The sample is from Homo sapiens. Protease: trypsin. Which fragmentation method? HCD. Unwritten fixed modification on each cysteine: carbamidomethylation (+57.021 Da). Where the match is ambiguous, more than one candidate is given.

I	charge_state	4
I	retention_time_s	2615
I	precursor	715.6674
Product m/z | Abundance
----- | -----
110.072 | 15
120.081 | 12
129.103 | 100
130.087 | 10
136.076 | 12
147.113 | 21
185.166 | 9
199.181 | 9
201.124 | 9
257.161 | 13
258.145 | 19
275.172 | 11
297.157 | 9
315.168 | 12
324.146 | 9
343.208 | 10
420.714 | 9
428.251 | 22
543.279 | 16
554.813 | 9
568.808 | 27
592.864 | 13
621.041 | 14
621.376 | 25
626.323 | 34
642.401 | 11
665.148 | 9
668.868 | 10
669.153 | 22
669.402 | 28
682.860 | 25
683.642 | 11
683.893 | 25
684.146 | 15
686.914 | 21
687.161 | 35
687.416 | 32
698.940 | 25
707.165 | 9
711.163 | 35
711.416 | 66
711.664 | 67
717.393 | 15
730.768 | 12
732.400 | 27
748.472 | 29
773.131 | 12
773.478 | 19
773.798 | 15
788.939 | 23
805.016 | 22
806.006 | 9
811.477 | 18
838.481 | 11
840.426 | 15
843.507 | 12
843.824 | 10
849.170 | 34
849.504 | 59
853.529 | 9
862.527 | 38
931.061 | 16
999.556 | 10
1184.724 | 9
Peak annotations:
110.072	imm(H)
129.103	y1-H2O
130.087	y1-NH3
147.113	y1
257.161	y2-H2O
258.145	y2-NH3
275.172	y2
297.157	b3-H2O
315.168	b3
428.251	b4
543.279	b5
568.808	b10++
592.864	y11++
621.041	y17+++
621.376	y17+++ iso1
626.323	b11++
642.401	y12++
669.153	y24++++
669.402	y24++++ iso1
682.860	b12++
686.914	y25++++
687.161	y25++++ iso1
687.416	y25++++ iso2
698.940	y13++
711.163	precursor-H2O++++
711.416	precursor-NH3++++
711.664	precursor-NH3++++ iso1
732.400	b13++
748.472	y14++
773.131	y21+++
788.939	b14++
805.016	y15++
811.477	y22+++
838.481	b15++
849.170	y23+++
849.504	y23+++ iso1
853.529	y16-H2O++
862.527	y16++
931.061	y17++
999.556	b9
1184.724	y11
Likeliest peptide: DAKLDKSQIHDIVLVGGSTRIPKIQK
P(correct): 90%
Share of listed intensity explained: 79% | Protein match: Heat shock cognate 71 kDa protein (HSPA8, P11142) | Protein's organism: Homo sapiens